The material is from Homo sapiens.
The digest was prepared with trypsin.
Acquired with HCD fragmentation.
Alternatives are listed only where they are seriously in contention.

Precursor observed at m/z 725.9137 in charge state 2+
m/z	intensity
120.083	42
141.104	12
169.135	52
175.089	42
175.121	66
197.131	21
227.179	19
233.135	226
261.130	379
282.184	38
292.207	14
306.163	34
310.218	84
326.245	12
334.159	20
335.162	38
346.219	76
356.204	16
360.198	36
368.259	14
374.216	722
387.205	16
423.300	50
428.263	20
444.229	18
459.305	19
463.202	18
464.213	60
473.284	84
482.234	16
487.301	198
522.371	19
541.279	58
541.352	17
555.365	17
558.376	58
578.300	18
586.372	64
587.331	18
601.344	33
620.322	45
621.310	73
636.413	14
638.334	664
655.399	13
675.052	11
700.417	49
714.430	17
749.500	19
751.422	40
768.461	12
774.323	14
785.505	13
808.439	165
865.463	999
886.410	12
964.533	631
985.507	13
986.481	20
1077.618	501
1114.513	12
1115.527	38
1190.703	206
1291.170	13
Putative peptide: M[Oxidation]LLLVGGLPPGPDR, probability 99%
Molecular formula: C65H111N17O18S
Backbone bonds with an ion: 11 of 13
From protein: Kelch-like protein 14 (KLHL14, Q9P2G3)
Residues: 323-336
Organism: Homo sapiens
Observed mass: 1449.813 Da
Residues the ladder does not order: M1-L2, P12-D13
Fragment annotation: y1 (175.121); b2-CH4SO (197.131); internal LL (227.179); a2 (233.135); b2 (261.130); b3-CH4SO (310.218); internal LLV (326.245); a3 (346.219); b3-H2O (356.204); b3 (374.216); y3 (387.205); b4-CH4SO (423.300); y4 (444.229); a4 (459.305); b4 (487.301); b5-CH4SO (522.371); y5 (541.279); a5 (558.376); b5 (586.372); y6-H2O (620.322); y6-NH3 (621.310); b7-CH4SO (636.413); y6 (638.334); b7 (700.417); b8-CH4SO (749.500); y7 (751.422); y8 (808.439); y9 (865.463); y10 (964.533); y11 (1077.618); y12 (1190.703)